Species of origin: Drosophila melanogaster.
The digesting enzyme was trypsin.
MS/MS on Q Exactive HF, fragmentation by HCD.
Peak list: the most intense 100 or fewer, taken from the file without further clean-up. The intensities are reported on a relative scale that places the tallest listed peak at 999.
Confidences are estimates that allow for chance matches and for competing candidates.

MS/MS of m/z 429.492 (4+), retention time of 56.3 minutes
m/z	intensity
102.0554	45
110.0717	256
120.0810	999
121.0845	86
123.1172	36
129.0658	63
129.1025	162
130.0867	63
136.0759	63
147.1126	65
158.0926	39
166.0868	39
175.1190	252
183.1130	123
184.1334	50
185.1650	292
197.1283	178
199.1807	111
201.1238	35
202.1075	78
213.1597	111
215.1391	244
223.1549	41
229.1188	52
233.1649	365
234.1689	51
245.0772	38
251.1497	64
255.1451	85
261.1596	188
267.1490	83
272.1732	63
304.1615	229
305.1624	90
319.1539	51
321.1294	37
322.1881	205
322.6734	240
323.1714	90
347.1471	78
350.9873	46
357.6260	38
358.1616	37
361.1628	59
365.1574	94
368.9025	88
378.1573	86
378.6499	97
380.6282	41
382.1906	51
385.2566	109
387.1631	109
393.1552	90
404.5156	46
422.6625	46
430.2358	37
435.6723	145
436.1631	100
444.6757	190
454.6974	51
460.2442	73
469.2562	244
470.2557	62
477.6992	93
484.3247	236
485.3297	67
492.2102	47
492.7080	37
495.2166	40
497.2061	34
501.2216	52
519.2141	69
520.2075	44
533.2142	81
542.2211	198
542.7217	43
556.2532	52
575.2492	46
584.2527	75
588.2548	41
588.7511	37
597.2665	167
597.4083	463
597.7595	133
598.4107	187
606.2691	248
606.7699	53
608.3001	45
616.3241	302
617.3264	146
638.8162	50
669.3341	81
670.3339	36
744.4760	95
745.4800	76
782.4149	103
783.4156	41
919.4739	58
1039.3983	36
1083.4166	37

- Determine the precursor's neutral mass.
  In daltons, 1713.939, from (m/z − 1.00728) × 4.

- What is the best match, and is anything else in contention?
  LVIIDEIHLLHDER (prob. 0.99)

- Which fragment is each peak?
  E immonium	102.0554
H immonium	110.0717
y1-NH3	158.0926
y1	175.1190
a2	185.1650
b2	213.1597
y2	304.1615
y2 isotope	305.1624
y7++	460.2442
y4	556.2532
y10++	638.8162
y5	669.3341
y5 isotope	670.3339
y6	782.4149
y6 isotope	783.4156
y7	919.4739

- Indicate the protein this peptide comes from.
  U5 small nuclear ribonucleoprotein 200 kDa helicase (Brr2, Q9VUV9), residues 611 to 624.

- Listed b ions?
  b2.

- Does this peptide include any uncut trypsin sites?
  Count: 0.